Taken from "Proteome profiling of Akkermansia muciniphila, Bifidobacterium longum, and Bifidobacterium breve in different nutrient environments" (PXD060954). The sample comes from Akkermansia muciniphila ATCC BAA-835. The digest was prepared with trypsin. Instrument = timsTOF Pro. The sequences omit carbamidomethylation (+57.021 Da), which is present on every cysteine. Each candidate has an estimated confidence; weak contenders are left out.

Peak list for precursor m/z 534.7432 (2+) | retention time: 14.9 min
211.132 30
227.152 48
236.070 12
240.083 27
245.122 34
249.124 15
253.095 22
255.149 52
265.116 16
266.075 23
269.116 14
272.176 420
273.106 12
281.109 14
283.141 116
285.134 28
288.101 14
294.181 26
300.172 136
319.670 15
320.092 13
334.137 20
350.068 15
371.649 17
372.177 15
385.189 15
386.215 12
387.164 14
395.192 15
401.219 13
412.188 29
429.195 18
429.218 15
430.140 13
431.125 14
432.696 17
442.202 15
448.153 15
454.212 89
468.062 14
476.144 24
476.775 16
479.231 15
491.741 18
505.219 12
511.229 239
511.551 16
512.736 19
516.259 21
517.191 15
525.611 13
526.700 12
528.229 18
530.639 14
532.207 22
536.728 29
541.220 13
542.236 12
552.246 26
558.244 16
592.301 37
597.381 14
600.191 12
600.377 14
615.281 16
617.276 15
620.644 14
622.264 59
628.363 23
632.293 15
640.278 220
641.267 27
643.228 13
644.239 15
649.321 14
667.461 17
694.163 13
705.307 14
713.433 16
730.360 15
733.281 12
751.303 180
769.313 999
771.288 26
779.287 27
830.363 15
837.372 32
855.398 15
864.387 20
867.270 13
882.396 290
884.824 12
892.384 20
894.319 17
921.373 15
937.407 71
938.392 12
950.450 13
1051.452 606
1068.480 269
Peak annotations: y2+ +FK = 294.181; y3+ +C = 454.212; y4+ +G = 511.229; y5+ +E = 640.278; y6+ +E = 769.313; y7+ +I = 882.396; b2+ +WI = 300.172; b3+ +E = 429.218; b5+ +EG = 615.281; y5-H2O+ = 622.264; y6-H2O+ = 751.303; y7-H2O+ = 864.387; y7-H2O++ = 432.696; a2+ = 272.176; a3+ = 401.219; parent+ = 1068.480; int IEE = 372.177; int IEEG = 429.195; int EEGC = 476.144
Sequences that fit:
1. WIEEGCFK (confidence 0.99)
Mods: only the fixed ones
Mass error: -2.6 ppm
Share of listed intensity explained: 58%
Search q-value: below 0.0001
Taxon: Akkermansia muciniphila
Measured neutral mass: 1067.472 Da
Order not fixed by the main ion series: F7-K8